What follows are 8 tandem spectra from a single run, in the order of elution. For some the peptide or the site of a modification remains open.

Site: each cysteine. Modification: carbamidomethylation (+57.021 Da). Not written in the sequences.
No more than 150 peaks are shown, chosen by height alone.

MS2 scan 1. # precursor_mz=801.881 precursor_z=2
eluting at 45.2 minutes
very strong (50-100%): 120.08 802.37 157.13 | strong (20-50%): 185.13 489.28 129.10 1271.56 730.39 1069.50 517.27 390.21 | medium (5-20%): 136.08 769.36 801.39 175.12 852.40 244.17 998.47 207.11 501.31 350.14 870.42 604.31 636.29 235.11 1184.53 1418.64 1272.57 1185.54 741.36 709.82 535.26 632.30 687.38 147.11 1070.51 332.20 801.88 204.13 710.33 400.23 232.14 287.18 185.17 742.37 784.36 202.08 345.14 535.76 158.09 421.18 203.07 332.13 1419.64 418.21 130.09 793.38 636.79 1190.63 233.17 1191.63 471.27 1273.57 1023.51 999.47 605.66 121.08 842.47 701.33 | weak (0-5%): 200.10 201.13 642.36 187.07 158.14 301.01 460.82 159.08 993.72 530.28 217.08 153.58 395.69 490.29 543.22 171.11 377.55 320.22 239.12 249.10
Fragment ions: 120.08 = Imm-F, 121.08 = Imm-F iso1, 157.13 = a2, 158.09 = y1-NH3, 158.14 = a2 iso1, 159.08 = internal GT, 175.12 = y1, 185.13 = b2, 187.07 = internal DA, 200.10 = internal AQ, 203.07 = internal SD, 207.11 = internal FS-CO, 232.14 = y2, 235.11 = internal FS, 332.13 = internal FSD-H2O, 332.20 = b3, 350.14 = internal FSD, 390.21 = y4, 421.18 = internal FSDA, 471.27 = y5-H2O, 489.28 = y5, 490.29 = y5 iso1, 535.26 = y10++, 535.76 = y10++ iso1, 604.31 = y6, 636.29 = y12++, 636.79 = y12++ iso1, 709.82 = y13++, 710.33 = y13++ iso1, 741.36 = y7, 742.37 = y7 iso1, 793.38 = prec-NH3++, 801.88 = prec++, 852.40 = y8-H2O, 870.42 = y8, 998.47 = y9, 999.47 = y9 iso1, 1069.50 = y10, 1070.51 = y10 iso1, 1184.53 = y11, 1185.54 = y11 iso1, 1271.56 = y12, 1272.57 = y12 iso1, 1273.57 = y12 iso2, 1418.64 = y13, 1419.64 = y13 iso1
Putative peptide: ALFSDAQT[+27.9949]HDVGTGR - 0.60; ALFSDAQTHDVGT[+27.9949]GR - 0.20
Positional isomers that this scan does not fully resolve.

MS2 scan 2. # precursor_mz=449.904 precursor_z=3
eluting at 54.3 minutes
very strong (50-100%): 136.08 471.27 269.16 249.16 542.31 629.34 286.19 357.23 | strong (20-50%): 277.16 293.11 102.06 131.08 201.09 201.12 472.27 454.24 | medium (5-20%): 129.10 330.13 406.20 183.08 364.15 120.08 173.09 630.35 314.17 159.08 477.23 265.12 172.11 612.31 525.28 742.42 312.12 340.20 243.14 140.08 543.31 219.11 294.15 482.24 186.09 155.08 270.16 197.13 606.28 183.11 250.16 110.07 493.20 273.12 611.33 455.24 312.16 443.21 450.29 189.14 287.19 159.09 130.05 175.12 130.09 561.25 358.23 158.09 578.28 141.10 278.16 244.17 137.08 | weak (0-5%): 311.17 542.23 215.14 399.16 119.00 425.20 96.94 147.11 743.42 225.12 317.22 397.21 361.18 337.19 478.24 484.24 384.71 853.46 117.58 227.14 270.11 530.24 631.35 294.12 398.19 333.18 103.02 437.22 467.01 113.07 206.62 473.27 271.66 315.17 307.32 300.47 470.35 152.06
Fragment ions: 102.06 = Imm-E, 131.08 = internal SA-CO, 136.08 = Imm-Y, 137.08 = Imm-Y iso1, 158.09 = internal AN-CO, 159.08 = internal SA, 172.11 = y1-NH3, 173.09 = internal EA-CO, 183.08 = internal EA-H2O, 183.11 = internal LS-H2O, 186.09 = internal AN, 189.14 = y1, 201.09 = internal EA, 201.12 = internal LS, 215.14 = internal EL-CO, 225.12 = internal EL-H2O, 243.14 = internal EL, 249.16 = a2, 250.16 = a2 iso1, 265.12 = internal YE-CO, 269.16 = y2-NH3, 270.16 = y2-NH3 iso1, 271.66 = y5++, 273.12 = internal SAN, 277.16 = b2, 278.16 = b2 iso1, 286.19 = y2, 287.19 = y2 iso1, 293.11 = internal YE, 294.12 = internal YE iso1, 312.12 = internal EAE-H2O, 314.17 = internal AEL, 315.17 = y6++, 330.13 = internal EAE, 340.20 = y3-NH3, 357.23 = y3, 358.23 = y3 iso1, 364.15 = internal YEA, 406.20 = b3, 443.21 = internal EAEL, 454.24 = y4-NH3, 455.24 = y4-NH3 iso1, 471.27 = y4, 472.27 = y4 iso1, 473.27 = y4 iso2, 477.23 = b4, 493.20 = internal YEAE, 525.28 = y5-NH3, 542.31 = y5, 543.31 = y5 iso1, 578.28 = a5, 606.28 = b5, 611.33 = y6-H2O, 612.31 = y6-NH3, 629.34 = y6, 630.35 = y6 iso1, 631.35 = y6 iso2, 742.42 = y7, 743.42 = y7 iso1, 853.46 = y8-H2O
Putative peptide: LYEAELSANAPR[+14.0157] - 0.85

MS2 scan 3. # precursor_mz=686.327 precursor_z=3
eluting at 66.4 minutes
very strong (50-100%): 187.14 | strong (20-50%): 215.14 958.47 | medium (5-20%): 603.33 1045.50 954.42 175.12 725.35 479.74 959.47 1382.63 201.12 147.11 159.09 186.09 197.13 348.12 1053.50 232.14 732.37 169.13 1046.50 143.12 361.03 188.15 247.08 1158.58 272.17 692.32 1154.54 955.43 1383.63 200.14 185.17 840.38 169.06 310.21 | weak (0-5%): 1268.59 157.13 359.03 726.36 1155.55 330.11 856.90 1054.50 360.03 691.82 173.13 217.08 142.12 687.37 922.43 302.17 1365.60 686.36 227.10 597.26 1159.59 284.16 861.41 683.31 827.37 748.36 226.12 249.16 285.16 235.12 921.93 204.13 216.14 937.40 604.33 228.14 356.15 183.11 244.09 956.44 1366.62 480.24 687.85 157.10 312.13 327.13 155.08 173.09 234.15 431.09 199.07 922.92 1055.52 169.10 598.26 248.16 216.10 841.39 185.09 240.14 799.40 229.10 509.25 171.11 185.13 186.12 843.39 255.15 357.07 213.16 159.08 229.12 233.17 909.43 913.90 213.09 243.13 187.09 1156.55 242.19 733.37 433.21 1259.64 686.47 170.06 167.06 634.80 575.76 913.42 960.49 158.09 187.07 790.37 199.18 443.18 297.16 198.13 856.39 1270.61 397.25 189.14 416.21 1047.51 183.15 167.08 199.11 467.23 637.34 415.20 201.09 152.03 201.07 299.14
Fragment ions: 158.09 = y1-NH3, 173.13 = internal TV-CO, 175.12 = y1, 183.11 = internal TV-H2O, 187.14 = a2, 188.15 = a2 iso1, 197.13 = b2-H2O, 198.13 = internal KD[-18.0106]-CO, 199.07 = internal DT-H2O, 200.14 = internal IN-CO, 201.12 = internal TV, 215.14 = b2, 216.10 = internal NT, 216.14 = b2 iso1, 217.08 = internal DT, 226.12 = internal KD[-18.0106], 228.14 = internal IN, 229.10 = internal NN, 232.14 = y2, 247.08 = internal MD, 330.11 = internal MDT-H2O, 348.12 = internal MDT, 597.26 = y5, 634.80 = y11++, 683.31 = y12-NH3++, 691.82 = y12++, 725.35 = y6, 726.36 = y6 iso1, 748.36 = y13++, 790.37 = y14-NH3++, 840.38 = y7, 841.39 = y7 iso1, 856.39 = y15++, 913.42 = b16++, 921.93 = y16++, 922.43 = y16++ iso1, 937.40 = y8-NH3, 954.42 = y8, 955.43 = y8 iso1, 956.44 = y8 iso2, 1053.50 = y9, 1054.50 = y9 iso1, 1154.54 = y10, 1155.55 = y10 iso1, 1156.55 = y10 iso2, 1268.59 = y11, 1365.60 = y12-NH3, 1382.63 = y12, 1383.63 = y12 iso1
Putative peptide: TLMDTINNTVNDKD[-18.0106]MHGR - 0.85

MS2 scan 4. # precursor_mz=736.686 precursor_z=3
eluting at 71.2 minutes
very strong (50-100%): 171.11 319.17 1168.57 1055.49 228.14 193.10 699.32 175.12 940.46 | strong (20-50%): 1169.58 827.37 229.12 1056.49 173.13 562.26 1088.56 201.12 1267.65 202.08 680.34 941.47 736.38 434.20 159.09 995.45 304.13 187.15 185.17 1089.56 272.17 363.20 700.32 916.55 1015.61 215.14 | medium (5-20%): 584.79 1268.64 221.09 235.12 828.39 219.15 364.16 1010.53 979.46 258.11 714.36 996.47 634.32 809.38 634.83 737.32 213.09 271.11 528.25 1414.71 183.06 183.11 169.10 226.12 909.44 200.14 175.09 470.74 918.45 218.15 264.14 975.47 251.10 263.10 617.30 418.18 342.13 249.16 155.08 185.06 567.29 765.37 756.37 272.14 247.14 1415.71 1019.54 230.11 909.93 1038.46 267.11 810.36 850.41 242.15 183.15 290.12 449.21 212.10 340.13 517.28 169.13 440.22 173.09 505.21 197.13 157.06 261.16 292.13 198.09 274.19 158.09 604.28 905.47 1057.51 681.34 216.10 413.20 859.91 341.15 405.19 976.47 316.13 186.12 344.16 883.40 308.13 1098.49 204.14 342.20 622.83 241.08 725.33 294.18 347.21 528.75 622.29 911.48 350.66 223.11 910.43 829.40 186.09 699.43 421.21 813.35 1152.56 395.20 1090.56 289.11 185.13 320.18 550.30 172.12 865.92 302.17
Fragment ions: 158.09 = y1-NH3, 171.11 = b2, 172.12 = b2 iso1, 175.12 = y1, 193.10 = internal GY-CO, 200.14 = a3, 201.12 = internal ID-CO, 202.08 = internal SN, 219.15 = internal FV-CO, 221.09 = internal GY, 223.11 = internal YS-CO, 228.14 = b3, 229.12 = internal ID, 242.15 = internal LQ, 247.14 = internal FV, 251.10 = internal YS, 263.10 = internal S[+27.9949]F, 271.11 = internal SNS-H2O, 289.11 = internal SNS, 290.12 = internal GYS-H2O, 292.13 = internal AGY, 308.13 = internal GYS, 319.17 = y3, 320.18 = y3 iso1, 342.20 = internal IDL, 405.19 = y7-H2O++, 434.20 = y4, 449.21 = internal SS[+27.9949]FV, 470.74 = y8++, 528.25 = y9++, 528.75 = y9++ iso1, 562.26 = y5, 584.79 = y10++, 634.32 = y11++, 699.32 = y6, 700.32 = y6 iso1, 756.37 = y13-H2O++, 765.37 = y13++, 810.36 = y7-NH3, 827.37 = y7, 940.46 = y8, 941.47 = y8 iso1, 1038.46 = y9-NH3, 1055.49 = y9, 1056.49 = y9 iso1, 1168.57 = y10, 1169.58 = y10 iso1, 1267.65 = y11, 1268.64 = y11 iso1, 1414.71 = y12, 1415.71 = y12 iso1
Putative peptide: VAGYSNSS[+27.9949]FVIDLQHQDGSR - 0.75; VAGYS[+27.9949]NSSFVIDLQHQDGSR - 0.05; VAGYSNS[+27.9949]SFVIDLQHQDGSR - 0.05
Positional isomers that this scan does not fully resolve.

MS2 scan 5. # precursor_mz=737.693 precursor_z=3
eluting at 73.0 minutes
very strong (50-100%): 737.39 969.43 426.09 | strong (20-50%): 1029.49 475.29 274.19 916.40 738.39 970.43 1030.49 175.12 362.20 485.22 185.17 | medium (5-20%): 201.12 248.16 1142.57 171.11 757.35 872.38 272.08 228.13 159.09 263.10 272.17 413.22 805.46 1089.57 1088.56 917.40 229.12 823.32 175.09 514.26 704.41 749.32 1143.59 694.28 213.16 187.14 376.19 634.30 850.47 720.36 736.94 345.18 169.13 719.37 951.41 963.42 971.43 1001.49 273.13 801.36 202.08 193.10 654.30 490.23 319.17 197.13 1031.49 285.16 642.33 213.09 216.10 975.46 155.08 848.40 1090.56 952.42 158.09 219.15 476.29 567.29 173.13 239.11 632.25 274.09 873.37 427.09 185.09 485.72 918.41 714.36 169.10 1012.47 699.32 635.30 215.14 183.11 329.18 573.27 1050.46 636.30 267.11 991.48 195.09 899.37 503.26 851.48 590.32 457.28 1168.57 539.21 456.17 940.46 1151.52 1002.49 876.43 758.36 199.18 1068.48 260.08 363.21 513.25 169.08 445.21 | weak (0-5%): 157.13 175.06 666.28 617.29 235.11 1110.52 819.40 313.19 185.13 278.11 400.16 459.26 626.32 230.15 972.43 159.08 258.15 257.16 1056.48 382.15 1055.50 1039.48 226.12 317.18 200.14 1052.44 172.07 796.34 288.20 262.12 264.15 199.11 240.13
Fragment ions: 172.07 = b2, 257.16 = a3, 258.15 = y2-H2O, 285.16 = b3, 376.19 = internal FDI, 400.16 = internal HFD, 413.22 = y3, 456.17 = internal PDDQ, 485.22 = y8++, 485.72 = y8++ iso1, 514.26 = y4, 642.33 = y5, 654.30 = b6, 694.28 = internal PDDQTH, 757.35 = y6, 758.36 = y6 iso1, 801.36 = b7, 872.38 = y7, 899.37 = b8-NH3, 916.40 = b8, 917.40 = b8 iso1, 951.41 = y8-H2O, 952.42 = y8-H2O iso1, 969.43 = y8, 970.43 = y8 iso1, 971.43 = y8 iso2, 972.43 = y8 iso3, 1001.49 = a9, 1002.49 = a9 iso1, 1029.49 = b9, 1030.49 = b9 iso1, 1031.49 = b9 iso2, 1068.48 = y9, 1142.57 = b10
Putative peptide: NGLTMHFDIIVPDDQTHEK selected as M+1 - 0.98

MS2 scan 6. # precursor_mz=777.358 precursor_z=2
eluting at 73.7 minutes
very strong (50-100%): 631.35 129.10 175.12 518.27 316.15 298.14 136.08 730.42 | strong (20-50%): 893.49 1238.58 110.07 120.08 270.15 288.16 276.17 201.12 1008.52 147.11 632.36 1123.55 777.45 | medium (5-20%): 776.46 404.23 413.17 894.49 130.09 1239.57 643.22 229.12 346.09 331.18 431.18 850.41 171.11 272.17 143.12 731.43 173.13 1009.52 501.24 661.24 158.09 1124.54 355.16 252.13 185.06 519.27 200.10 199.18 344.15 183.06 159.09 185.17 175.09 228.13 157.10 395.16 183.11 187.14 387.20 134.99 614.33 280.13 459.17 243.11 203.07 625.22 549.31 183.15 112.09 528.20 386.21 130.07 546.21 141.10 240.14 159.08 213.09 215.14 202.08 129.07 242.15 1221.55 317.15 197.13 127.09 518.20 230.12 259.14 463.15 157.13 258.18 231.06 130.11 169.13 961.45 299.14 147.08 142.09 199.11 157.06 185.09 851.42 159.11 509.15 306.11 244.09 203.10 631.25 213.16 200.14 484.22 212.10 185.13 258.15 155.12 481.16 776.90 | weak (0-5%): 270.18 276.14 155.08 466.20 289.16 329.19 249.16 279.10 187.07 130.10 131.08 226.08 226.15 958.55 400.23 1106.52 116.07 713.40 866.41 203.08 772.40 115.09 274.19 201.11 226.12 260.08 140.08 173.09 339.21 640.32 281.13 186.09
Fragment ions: 112.09 = Imm-R-NH3, 136.08 = Imm-Y, 158.09 = y1-NH3, 173.13 = internal SI-CO, 175.12 = y1, 183.11 = internal SI-H2O, 185.06 = b2-H2O, 185.17 = internal VL-CO, 200.14 = internal LN-CO, 201.12 = internal SI, 203.07 = b2, 212.10 = internal QT-H2O, 213.16 = internal VL, 228.13 = internal LN, 229.12 = internal ID, 230.12 = internal QT, 231.06 = internal DD, 243.11 = internal NQ, 259.14 = y2-NH3, 276.17 = y2, 279.10 = internal DY, 288.16 = a3, 289.16 = a3 iso1, 298.14 = b3-H2O, 299.14 = b3-H2O iso1, 316.15 = b3, 317.15 = b3 iso1, 344.15 = internal IDD, 346.09 = internal DDD, 386.21 = y3-H2O, 387.20 = y3-NH3, 404.23 = y3, 413.17 = b4-H2O, 431.18 = b4, 459.17 = internal IDDD, 501.24 = y4-NH3, 509.15 = internal DDDY, 518.27 = y4, 519.27 = y4 iso1, 528.20 = b5-H2O, 546.21 = b5, 614.33 = y5-NH3, 631.35 = y5, 632.36 = y5 iso1, 643.22 = b6-H2O, 661.24 = b6, 713.40 = y6-NH3, 730.42 = y6, 731.43 = y6 iso1, 893.49 = y7, 894.49 = y7 iso1, 1008.52 = y8, 1009.52 = y8 iso1, 1106.52 = y9-NH3, 1123.55 = y9, 1124.54 = y9 iso1, 1221.55 = y10-NH3, 1238.58 = y10, 1239.57 = y10 iso1
Putative peptide: [+27.9949]-SSIDDDYVLNQTR - 0.85

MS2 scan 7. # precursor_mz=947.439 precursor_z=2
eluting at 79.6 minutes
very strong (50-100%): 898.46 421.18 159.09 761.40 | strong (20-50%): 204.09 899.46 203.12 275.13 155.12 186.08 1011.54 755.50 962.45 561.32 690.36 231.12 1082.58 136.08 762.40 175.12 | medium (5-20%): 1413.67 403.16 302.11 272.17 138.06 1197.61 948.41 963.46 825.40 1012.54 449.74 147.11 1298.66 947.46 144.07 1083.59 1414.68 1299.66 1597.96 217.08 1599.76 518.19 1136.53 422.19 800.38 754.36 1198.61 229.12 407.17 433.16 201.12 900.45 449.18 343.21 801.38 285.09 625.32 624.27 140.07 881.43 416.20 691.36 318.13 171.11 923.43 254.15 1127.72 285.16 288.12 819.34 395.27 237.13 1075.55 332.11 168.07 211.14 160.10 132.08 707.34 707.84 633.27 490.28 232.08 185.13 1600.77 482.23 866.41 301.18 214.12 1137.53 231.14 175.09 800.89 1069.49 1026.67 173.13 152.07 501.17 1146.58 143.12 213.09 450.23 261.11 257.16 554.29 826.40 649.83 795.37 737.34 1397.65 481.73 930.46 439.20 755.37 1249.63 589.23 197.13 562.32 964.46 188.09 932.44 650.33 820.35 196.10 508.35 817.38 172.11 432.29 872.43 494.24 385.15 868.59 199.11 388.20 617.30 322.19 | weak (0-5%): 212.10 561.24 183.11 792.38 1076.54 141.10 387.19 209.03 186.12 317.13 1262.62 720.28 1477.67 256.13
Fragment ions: 159.09 = Imm-W, 160.10 = Imm-W iso1, 175.12 = y1, 203.12 = a2, 231.12 = b2, 449.74 = y8-CH4SO++, 450.23 = y8-CH4SO++ iso1, 481.73 = y8++, 482.23 = y8++ iso1, 633.27 = b5, 690.36 = y6-CH4SO, 737.34 = y6-NH3, 754.36 = y6, 761.40 = y7-CH4SO, 762.40 = y7-CH4SO iso1, 819.34 = b7, 825.40 = y7, 826.40 = y7 iso1, 898.46 = y8-CH4SO, 899.46 = y8-CH4SO iso1, 932.44 = b8, 962.45 = y8, 963.46 = y8 iso1, 964.46 = y8 iso2, 1011.54 = y9-CH4SO, 1012.54 = y9-CH4SO iso1, 1069.49 = b9, 1075.55 = y9, 1076.54 = y9 iso1, 1082.58 = y10-CH4SO, 1083.59 = y10-CH4SO iso1, 1146.58 = y10, 1197.61 = y11-CH4SO, 1198.61 = y11-CH4SO iso1, 1298.66 = y12-CH4SO, 1299.66 = y12-CH4SO iso1, 1477.67 = y13, 1599.76 = y14-CH4SO, 1600.77 = y14-CH4SO iso1
Putative peptide: VMWDTDAIHAE[+14.0157]AFAM[+15.9949]R - 0.30; VMWDTDAIHAEAFAM[+15.9949]R[+14.0157] - 0.15
Positional isomers that this scan does not fully resolve.

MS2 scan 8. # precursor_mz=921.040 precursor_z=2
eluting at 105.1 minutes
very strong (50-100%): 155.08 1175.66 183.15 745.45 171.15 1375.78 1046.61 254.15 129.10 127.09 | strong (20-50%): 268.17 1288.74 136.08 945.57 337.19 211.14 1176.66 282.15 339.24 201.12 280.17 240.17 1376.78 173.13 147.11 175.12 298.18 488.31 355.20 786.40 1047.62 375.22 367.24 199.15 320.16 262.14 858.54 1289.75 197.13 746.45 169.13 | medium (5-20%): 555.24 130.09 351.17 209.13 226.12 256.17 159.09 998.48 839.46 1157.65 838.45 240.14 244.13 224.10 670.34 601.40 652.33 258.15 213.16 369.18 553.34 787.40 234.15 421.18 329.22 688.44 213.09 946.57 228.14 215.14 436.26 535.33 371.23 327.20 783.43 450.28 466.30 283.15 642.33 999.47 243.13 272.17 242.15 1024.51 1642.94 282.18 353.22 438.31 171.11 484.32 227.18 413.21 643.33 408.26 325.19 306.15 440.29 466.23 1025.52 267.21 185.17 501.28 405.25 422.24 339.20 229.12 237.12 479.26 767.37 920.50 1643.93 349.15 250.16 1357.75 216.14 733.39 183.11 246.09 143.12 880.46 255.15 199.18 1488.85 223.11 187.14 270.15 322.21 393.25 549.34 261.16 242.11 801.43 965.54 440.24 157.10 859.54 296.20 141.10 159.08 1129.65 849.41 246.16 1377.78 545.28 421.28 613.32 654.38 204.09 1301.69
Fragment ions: 129.10 = y1-H2O, 130.09 = y1-NH3, 147.11 = y1, 171.15 = a2, 199.15 = b2, 240.14 = internal SIG-H2O, 244.13 = y2-H2O, 254.15 = internal VGP, 255.15 = internal VGP iso1, 256.17 = b3, 258.15 = internal SIG, 262.14 = y2, 268.17 = internal GPL, 280.17 = internal PLS-H2O, 298.18 = internal PLS, 353.22 = b4, 355.20 = internal GPLS, 367.24 = internal VGPL, 371.23 = internal IGSL, 375.22 = y3, 438.31 = a5, 466.30 = b5, 488.31 = y4, 535.33 = b6-H2O, 553.34 = b6, 601.40 = y5, 745.45 = y7, 746.45 = y7 iso1, 858.54 = y8, 859.54 = y8 iso1, 945.57 = y9, 946.57 = y9 iso1, 965.54 = b10-H2O, 1046.61 = y10, 1047.62 = y10 iso1, 1157.65 = y11-H2O, 1175.66 = y11, 1176.66 = y11 iso1, 1288.74 = y12, 1289.75 = y12 iso1, 1357.75 = y13-H2O, 1375.78 = y13, 1376.78 = y13 iso1, 1377.78 = y13 iso2, 1488.85 = y14, 1642.94 = y16
Putative peptide: VVGPLSIETSIGSLLLS[+27.9949]K - 0.90

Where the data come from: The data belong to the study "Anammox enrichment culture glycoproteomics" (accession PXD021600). Species listed for the study: Candidatus Kuenenia stuttgartensis and Candidatus Brocadia sapporoensis. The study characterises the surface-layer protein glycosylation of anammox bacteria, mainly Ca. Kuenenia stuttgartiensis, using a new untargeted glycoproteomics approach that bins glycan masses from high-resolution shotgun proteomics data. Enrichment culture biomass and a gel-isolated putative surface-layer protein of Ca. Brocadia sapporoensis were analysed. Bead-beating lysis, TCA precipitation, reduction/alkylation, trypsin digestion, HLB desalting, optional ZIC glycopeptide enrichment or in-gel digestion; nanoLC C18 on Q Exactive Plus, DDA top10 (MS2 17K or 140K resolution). Recorded for this sample: material: enrichment culture biomass. Digestion enzyme: trypsin. Fragment ions were generated by HCD.